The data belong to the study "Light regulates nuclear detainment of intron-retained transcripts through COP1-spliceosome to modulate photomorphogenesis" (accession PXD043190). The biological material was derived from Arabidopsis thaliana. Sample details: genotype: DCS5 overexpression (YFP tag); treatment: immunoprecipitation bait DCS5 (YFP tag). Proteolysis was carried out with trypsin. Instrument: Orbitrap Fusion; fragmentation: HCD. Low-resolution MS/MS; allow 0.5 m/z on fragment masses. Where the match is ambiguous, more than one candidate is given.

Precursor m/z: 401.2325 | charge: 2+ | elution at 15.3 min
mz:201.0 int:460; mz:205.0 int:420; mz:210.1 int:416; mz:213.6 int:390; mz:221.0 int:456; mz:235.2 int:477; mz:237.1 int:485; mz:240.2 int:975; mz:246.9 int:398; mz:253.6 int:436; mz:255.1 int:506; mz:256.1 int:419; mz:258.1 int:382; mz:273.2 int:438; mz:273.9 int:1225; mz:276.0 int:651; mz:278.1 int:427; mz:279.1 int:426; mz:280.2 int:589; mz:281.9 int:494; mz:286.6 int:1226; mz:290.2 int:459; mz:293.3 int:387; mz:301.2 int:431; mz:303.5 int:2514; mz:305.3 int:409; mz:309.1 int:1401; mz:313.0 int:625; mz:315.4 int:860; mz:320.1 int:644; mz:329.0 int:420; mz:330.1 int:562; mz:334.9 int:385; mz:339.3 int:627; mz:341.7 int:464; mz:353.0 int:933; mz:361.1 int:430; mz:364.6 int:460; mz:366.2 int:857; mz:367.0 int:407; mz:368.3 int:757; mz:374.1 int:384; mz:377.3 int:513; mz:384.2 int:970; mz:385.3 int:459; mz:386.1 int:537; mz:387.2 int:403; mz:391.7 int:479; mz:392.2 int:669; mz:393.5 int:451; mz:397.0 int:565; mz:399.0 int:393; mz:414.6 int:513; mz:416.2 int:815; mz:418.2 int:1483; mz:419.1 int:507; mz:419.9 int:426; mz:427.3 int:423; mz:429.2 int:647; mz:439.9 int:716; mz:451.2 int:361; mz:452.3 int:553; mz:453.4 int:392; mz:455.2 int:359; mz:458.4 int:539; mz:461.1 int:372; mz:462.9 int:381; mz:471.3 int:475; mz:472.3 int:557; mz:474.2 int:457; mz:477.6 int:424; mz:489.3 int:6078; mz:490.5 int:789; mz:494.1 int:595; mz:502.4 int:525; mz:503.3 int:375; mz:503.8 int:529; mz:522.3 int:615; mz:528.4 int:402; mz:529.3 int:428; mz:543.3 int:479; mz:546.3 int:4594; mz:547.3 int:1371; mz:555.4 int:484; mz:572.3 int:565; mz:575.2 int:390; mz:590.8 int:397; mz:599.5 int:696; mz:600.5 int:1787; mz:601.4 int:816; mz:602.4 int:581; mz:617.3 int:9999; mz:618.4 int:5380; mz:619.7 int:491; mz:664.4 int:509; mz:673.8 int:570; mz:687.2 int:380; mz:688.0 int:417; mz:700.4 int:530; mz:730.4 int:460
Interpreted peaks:
y(6) 617.3
y(4) 489.3
y(6) isotope 618.4
y(5) 546.3
y(3) 418.2
y(5) isotope 547.3
y(5)^2+ 273.9
b(5) 384.2
b(5)-H2O 366.2
y(4) isotope 490.5
y(3) isotope 419.1
y(7) 730.4
Plausible peptides:
1. AIAGADRK, 99%
Formula: C33H60N12O11 | Monoisotopic mass: 800.4505 Da | Mass error: -0.0 ppm | Explained intensity: 41% | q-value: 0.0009 | Residues whose order the peaks leave open: D6-K8